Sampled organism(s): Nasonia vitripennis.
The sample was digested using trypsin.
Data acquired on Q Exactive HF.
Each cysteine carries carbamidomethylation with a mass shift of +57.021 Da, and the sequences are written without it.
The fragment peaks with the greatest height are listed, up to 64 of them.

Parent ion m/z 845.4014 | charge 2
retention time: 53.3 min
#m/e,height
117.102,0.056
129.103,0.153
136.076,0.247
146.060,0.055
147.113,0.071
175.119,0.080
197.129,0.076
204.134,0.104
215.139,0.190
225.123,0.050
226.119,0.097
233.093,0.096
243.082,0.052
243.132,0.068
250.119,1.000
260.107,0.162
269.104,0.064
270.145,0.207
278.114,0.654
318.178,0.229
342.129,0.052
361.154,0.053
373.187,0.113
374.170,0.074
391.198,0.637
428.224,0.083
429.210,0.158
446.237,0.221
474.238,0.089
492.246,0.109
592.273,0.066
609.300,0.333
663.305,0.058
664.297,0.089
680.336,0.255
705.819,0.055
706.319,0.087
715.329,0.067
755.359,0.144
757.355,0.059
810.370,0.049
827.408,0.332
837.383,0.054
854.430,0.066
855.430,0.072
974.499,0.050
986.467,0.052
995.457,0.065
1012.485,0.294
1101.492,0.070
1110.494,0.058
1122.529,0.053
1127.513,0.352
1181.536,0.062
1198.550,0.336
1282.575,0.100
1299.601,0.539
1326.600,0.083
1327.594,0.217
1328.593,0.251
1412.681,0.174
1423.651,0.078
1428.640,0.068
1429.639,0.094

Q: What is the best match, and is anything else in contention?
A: NYLTADGQFAYQNGK
Probability: 90%

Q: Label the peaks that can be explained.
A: y1-H2O at 129.103; Imm-Y at 136.076; y1 at 147.113; int. LT-H2O at 197.129; y2 at 204.134; int. LT at 215.139; a2 at 250.119; b2-H2O at 260.107; b2 at 278.114; y3 at 318.178; b3-H2O at 373.187; b3-NH3 at 374.170; b3 at 391.198; y4-H2O at 428.224; y4-NH3 at 429.210; y4 at 446.237; b4-H2O at 474.238; b4 at 492.246; y5-NH3 at 592.273; y5 at 609.300; y6-NH3 at 663.305; y6 at 680.336; y7 at 827.408; y9-NH3 at 995.457; y9 at 1012.485; y10-NH3 at 1110.494; y10 at 1127.513; y11 at 1198.550; y12-NH3 at 1282.575; y12 at 1299.601; y13 at 1412.681

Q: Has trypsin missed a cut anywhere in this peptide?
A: There are none.

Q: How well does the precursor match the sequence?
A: The theoretical value, m/z 845.3970, yields a relative error of +5.2 ppm.

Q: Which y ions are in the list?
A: y1, y2, y3, y4, y5, y6, y7, y9, y10, y11, y12 and y13.

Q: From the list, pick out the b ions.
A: b2, b3 and b4.